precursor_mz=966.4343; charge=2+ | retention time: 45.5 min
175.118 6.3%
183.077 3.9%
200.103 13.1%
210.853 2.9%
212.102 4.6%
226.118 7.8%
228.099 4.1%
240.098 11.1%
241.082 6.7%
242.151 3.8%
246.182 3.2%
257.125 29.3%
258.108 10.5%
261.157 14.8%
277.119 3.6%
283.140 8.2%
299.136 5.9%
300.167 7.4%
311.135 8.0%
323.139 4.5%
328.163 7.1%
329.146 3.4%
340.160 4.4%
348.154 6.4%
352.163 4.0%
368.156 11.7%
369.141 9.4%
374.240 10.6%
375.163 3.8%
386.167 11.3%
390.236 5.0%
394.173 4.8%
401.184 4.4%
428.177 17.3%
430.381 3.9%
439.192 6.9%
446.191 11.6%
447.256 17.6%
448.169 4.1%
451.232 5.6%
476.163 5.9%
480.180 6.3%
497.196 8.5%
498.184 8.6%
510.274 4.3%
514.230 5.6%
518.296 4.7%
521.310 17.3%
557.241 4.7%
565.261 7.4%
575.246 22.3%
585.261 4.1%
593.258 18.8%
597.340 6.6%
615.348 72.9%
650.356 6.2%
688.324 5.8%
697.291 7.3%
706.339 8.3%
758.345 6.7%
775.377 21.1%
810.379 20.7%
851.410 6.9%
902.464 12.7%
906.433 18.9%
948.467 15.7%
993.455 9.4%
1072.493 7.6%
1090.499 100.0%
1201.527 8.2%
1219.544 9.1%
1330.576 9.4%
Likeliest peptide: AQGAQEQEPSMC(+57.02)PAGGSVK
Assignment confidence: 0.99
Also possible: n/a
Mods: carbamidomethylation on C12
Precursor mass error: +1.4 ppm
Bonds covered: 14 of 18
Protein match: Cilia- and flagella-associated protein 52 (g.14670, A0A1B6GZ07)
Protein positions: 701-719
Neutral mass: 1930.854 Da
Order not shown by the fragments: A1-Q2, Q5-E6, G16-S17, V18-K19
Matched peaks:
ion	m/z
y2	246.18
y4	390.24
y5	447.26
y6	518.30
y7	615.35
y8	775.38
y9	906.43
y10	993.46
y11	1090.50
y12	1219.54
b2	200.10
b3	257.13
b4	328.16
b6	585.26
y7-H2O	597.34
y8-NH3	758.35
y11-H2O	1072.49
y12-H2O	1201.53
y13-NH3	1330.58
b2-NH3	183.08
b3-NH3	240.10
b4-NH3	311.14
b5-NH3	439.19
a4	300.17
internal PAG	226.12
internal QE	258.11
internal PAGG	283.14
internal AQE	329.15
internal QEQ-H2O	368.16
internal QEQ	386.17
internal PSMC(+57.02)	476.16

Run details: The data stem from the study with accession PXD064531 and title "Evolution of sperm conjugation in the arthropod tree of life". Sample details: organism: Cuerna striata; material: spermatostyles (pooled from several males); extract: SDS-PAGE gel slice, in-gel tryptic digest; fraction: gel slice 2. Digestion protease: trypsin. Analysis was carried out on Orbitrap Fusion Lumos.